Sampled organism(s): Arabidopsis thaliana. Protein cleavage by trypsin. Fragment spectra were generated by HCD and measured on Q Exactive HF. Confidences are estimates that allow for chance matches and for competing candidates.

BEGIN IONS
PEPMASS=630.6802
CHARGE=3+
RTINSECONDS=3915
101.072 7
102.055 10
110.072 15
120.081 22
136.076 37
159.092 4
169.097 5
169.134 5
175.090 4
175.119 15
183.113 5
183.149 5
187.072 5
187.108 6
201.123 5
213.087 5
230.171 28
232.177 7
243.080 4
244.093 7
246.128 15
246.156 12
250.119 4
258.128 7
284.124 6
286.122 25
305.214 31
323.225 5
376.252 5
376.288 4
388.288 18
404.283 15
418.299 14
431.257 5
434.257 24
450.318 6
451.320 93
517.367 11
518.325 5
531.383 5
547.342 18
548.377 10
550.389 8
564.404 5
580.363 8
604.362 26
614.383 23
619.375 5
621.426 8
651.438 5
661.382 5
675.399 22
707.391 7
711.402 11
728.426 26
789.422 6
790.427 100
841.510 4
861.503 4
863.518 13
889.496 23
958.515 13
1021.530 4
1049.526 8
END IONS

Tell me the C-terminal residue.
K, lysine.

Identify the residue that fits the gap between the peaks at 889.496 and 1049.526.
Delta = 160.030; match: cysteine (C) with carbamidomethylation (residue mass 160.031).

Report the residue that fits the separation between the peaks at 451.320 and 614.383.
Taking the difference yields 163.063, in agreement with tyrosine (Y), residue mass 163.063.

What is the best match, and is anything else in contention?
[TMTpro]-ELGADVC[Carbamidomethyl]INYK[TMTpro] [high, 99%]

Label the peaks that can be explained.
790.427 b5; 451.320 y1; 136.076 imm Y; 305.214 cleaved tag; 728.426 y3; 604.362 b3; 434.257 b1; 889.496 b6; 614.383 y2; 675.399 b4; 547.342 b2; 711.402 y3-NH3; 102.055 imm E; 1049.526 b7; 244.093 internal-GAD; 187.072 internal-AD; 1021.530 a7; 841.510 y4; 861.503 a6

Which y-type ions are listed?
y1, y2, y3 and y4.

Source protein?
Aspergillus nuclease S1 (AT9943_LOCUS16265, A0A7G2EZ87), residues 149 to 159 (not unique: other genes encoding it, 2).

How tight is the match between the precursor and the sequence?
From the calculated m/z, 630.6811, an error of -1.4 ppm follows.

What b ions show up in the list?
b1, b2, b3, b4, b5, b6 and b7.